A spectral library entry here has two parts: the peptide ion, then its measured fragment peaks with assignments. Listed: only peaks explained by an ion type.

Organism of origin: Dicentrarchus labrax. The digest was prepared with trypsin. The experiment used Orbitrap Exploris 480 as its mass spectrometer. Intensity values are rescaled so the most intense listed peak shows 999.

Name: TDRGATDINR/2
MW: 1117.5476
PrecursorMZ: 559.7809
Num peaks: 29
158.093 87 y1-NH3
175.119 526 y1
189.087 71 a2
217.082 108 b2
272.135 120 y2-NH3
289.162 51 y2
356.156 68 b3-NH3
359.162 48 b7(2+)
373.182 156 b3
385.221 50 y3-NH3
402.246 853 y3
443.231 124 y8-NH3(2+)
451.743 917 y8(2+)
484.213 40 b5-NH3
500.744 57 y9-NH3(2+)
501.242 121 b5
509.258 53 y9(2+)
517.270 67 y4
550.777 177 parent-H2O(2+)
551.270 360 parent-NH3(2+)
618.322 127 y5
689.358 78 y6
717.316 999 b7
746.379 434 y7
830.399 154 b8
885.454 113 y8-NH3
916.449 46 a9
944.444 218 b9
1000.477 49 y9-NH3
Estimated probability: 99%

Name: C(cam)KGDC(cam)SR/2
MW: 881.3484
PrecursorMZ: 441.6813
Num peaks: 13
133.043 198 a1
175.119 137 y1
271.123 95 b2-H2O
272.105 129 b2-NH3
289.133 59 b2
353.154 56 y6-NH3(2+)
361.666 187 y6(2+)
422.181 166 y3
432.672 103 parent-H2O(2+)
433.173 175 parent-NH3(2+)
537.208 64 y4
594.231 999 y5
722.325 80 y6
Estimated probability: 99%

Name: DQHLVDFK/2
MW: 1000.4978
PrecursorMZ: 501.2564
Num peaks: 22
120.081 644 imm F
129.102 999 y1-H2O
130.086 338 y1-NH3
147.113 641 y1
244.094 88 b2
251.151 155 internal HL
276.170 128 y2-H2O
294.181 837 y2
328.187 95 internal LVD
379.714 111 y6(2+)
381.152 369 b3
409.207 126 y3
434.737 84 y7-H2O(2+)
465.248 206 internal HLVD
466.244 84 a4
494.235 136 b4
508.278 172 y4
576.281 90 b5-NH3
593.302 92 b5
621.366 153 y5
708.330 235 b6
758.423 171 y6
Estimated probability: 99%

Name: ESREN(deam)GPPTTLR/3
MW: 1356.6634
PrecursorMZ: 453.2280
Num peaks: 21
127.086 48 internal GP-CO
155.082 31 internal GP
158.092 41 y1-NH3
175.119 164 y1
288.203 31 y2
294.179 75 y5(2+)
333.701 60 y6-H2O(2+)
342.705 143 y6(2+)
355.169 29 b3-H2O
389.251 76 y3
484.213 42 b4-H2O
490.299 182 y4
569.341 246 y5-H2O
587.352 999 y5
599.243 58 b5-H2O
617.257 45 b5
646.279 120 a6
656.264 427 b6-H2O
674.275 645 b6
684.410 41 y6
741.424 27 y7
Estimated probability: 98%